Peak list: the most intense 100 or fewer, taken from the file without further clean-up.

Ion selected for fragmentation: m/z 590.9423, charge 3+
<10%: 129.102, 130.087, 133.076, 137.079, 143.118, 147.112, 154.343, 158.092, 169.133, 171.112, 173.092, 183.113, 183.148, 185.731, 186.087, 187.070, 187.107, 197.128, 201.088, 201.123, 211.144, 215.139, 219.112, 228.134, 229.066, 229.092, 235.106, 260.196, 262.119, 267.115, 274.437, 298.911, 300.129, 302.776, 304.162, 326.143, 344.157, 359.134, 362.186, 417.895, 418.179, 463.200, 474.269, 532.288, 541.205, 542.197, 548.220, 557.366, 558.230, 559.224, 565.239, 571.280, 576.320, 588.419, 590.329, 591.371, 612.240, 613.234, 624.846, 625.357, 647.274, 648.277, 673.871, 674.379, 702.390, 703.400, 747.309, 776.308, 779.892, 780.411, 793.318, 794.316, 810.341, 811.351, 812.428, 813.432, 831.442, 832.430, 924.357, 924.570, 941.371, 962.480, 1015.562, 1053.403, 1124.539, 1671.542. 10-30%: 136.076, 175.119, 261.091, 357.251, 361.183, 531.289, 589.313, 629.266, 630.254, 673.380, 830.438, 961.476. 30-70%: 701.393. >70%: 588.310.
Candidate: EAFNNAYMELGGLGER, probability 0.99
Modifications: none; Molecular formula: C76H115N21O26S; Cleavages seen: 11 of 15; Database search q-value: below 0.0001
Interpreted peaks:
175.12: y1
304.16: y2
361.18: y3
474.27: y4
531.29: y5
588.31: y6
701.39: y7
830.44: y8
961.48: y9
1124.54: y10
201.09: b2
647.27: b6
810.34: b7
158.09: y1-NH3
344.16: y3-NH3
571.28: y6-NH3
812.43: y8-H2O
558.23: b5-H2O
629.27: b6-H2O
630.25: b6-NH3
793.32: b7-NH3
924.36: b8-NH3
1053.40: b9-NH3
173.09: a2
143.12: internal LG-CO
171.11: internal LG
186.09: internal NA
187.07: internal GE
219.11: internal AF
228.13: internal LGG
229.09: internal NN
235.11: internal AY
261.09: internal ME
262.12: internal FN
300.13: internal NNA
136.08: imm Y
137.08: imm Y iso1
362.19: y3 iso1
532.29: y5 iso1
589.31: y6 iso1
648.28: b6 iso1
702.39: y7 iso1
794.32: b7-NH3 iso1
811.35: b7 iso1
831.44: y8 iso1
962.48: y9 iso1

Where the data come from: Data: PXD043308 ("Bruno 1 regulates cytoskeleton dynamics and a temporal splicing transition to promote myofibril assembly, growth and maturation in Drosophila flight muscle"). Species of origin: Drosophila melanogaster. The sample: material: flight muscle. Proteolysis was carried out with trypsin. Acquired on Q Exactive HF with HCD.